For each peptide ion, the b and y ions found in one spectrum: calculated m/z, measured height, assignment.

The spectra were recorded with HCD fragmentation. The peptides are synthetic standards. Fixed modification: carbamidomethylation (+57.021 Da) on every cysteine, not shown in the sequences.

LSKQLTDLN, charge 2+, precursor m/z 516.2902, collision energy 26
133.061	999	y1
201.123	170	b2
246.145	240	y2
329.218	40	b3
361.172	60	y3
393.721	200	b7++
450.263	80	b8++
457.277	120	b4
462.219	140	y4
570.361	220	b5
575.304	30	y5
671.409	120	b6
703.362	30	y6
786.436	460	b7
831.457	150	y7
899.520	310	b8
918.489	190	y8

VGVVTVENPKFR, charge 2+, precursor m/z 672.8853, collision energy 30
157.097	80	b2
175.119	90	y1
256.166	639	b3
322.187	50	y2
355.234	90	b4
445.248	60	y7++
456.282	80	b5
495.772	210	y8++
545.306	400	y9++
547.335	190	y4
555.350	10	b6
585.830	30	b11++
594.840	120	y10++
623.351	180	y11++
661.378	220	y5
790.421	500	y6
889.489	410	y7
990.537	999	y8
1089.605	340	y9
1188.674	10	y10
1245.695	30	y11

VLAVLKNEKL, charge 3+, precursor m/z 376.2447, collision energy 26
132.102	130	y1
213.160	260	b2
260.197	90	y2
284.197	220	b3
316.192	30	y5++
372.734	210	y6++
383.265	20	b4
389.239	40	y3
422.269	300	y7++
457.787	999	y8++
503.282	200	y4
514.329	500	y9++
631.377	400	y5
744.461	609	y6
843.530	190	y7
914.567	100	y8

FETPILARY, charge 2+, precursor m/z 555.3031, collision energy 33
182.081	150	y1
277.118	549	b2
338.182	20	y2
366.724	300	y6++
378.166	100	b3
409.219	140	y3
417.248	80	y7++
522.303	340	y4
635.388	230	y5
732.440	999	y6
833.488	450	y7
962.531	70	y8

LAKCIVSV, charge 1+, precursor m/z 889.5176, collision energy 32
185.128	20	b2
304.187	30	y3
313.223	170	b3
473.254	999	b4
577.301	50	y5
586.338	639	b5
685.407	569	b6
705.396	170	y6
772.439	170	b7
776.433	30	y7

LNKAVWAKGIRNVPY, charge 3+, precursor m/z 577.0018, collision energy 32
182.081	90	y1
228.134	140	b2
279.134	999	y2
356.229	40	b3
356.711	10	b6++
378.202	20	y3
392.229	30	b7++
427.266	100	b4
473.777	80	y8++
484.787	10	b9++
509.296	60	y9++
526.335	80	b5
541.329	20	b10++
602.335	130	y10++
648.346	80	y5
651.870	130	y11++
676.401	110	b12++
687.388	320	y12++
725.936	270	b13++
751.436	450	y13++
761.430	60	y6
783.451	70	b7
808.457	210	y14++
818.452	450	y7
946.547	140	y8
1017.584	120	y9
1203.663	70	y10
1302.732	30	y11
1373.769	20	y12

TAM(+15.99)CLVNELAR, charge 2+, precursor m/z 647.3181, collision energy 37
173.092	240	b2
175.119	350	y1
246.156	170	y2
320.127	120	b3
359.240	210	y3
480.158	40	b4
488.283	130	y4
593.242	20	b5
602.326	749	y5
701.394	999	y6
814.478	669	y7
974.509	879	y8
1121.544	40	y9

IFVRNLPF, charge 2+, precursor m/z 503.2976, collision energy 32
166.086	180	y1
261.160	130	b2
263.139	999	y2
315.690	40	b5++
376.223	30	y3
516.329	70	b4
630.372	559	b5
646.367	110	y5
743.456	729	b6
745.436	759	y6
892.504	500	y7

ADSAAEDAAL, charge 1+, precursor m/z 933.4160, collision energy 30
274.103	809	b3
345.140	859	b4
416.178	649	b5
545.220	300	b6
660.247	999	b7
731.284	509	b8

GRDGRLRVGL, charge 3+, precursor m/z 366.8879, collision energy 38
132.102	509	y1
189.123	283	y2
214.130	565	b2
271.643	434	b5++
288.192	38	y3
328.185	113	b6++
329.157	999	b3
385.753	716	y7++
386.178	189	b4
406.236	38	b7++
443.267	339	y8++
444.293	698	y4
484.281	57	b9++
542.279	19	b5
557.377	471	y5
655.363	170	b6

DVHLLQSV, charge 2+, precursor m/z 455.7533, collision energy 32
118.086	430	y1
205.118	539	y2
215.103	20	b2
352.162	999	b3
465.246	949	b4
578.330	509	b5
706.388	160	b6
793.420	60	b7

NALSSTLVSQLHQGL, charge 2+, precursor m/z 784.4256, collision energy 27
132.102	20	y1
186.087	639	b2
299.171	999	b3
317.182	90	y3
386.203	260	b4
454.241	470	y4
473.235	20	b5
567.325	230	y5
574.283	60	b6
635.344	30	y12++
687.367	70	b7
691.886	60	y13++
695.383	140	y6
727.404	10	y14++
782.416	909	y7
786.436	80	b8
873.468	20	b9
881.484	599	y8
994.568	300	y9
1001.526	20	b10
1095.616	250	y10
1114.610	20	b11
1182.648	370	y11
1251.669	70	b12
1269.680	669	y12
1382.764	120	y13

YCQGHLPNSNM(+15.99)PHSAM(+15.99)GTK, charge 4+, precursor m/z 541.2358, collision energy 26
147.113	37	y1
323.624	222	b5++
324.101	296	b2
380.166	259	b6++
422.703	74	y8++
468.540	518	y13+++
506.234	111	y14+++
551.921	74	y15+++
570.928	222	y16+++
596.758	74	y11++
610.286	111	y6
613.614	703	y17+++
646.240	296	b5
653.779	74	y12++
666.957	851	y18+++
702.306	999	y13++
758.848	74	y14++
759.324	222	b6
844.398	74	y8

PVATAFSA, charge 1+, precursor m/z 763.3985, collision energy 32
177.087	60	y2
197.128	669	b2
268.166	999	b3
324.155	140	y3
369.213	669	b4
440.250	579	b5
496.240	40	y5
587.319	210	b6
674.351	70	b7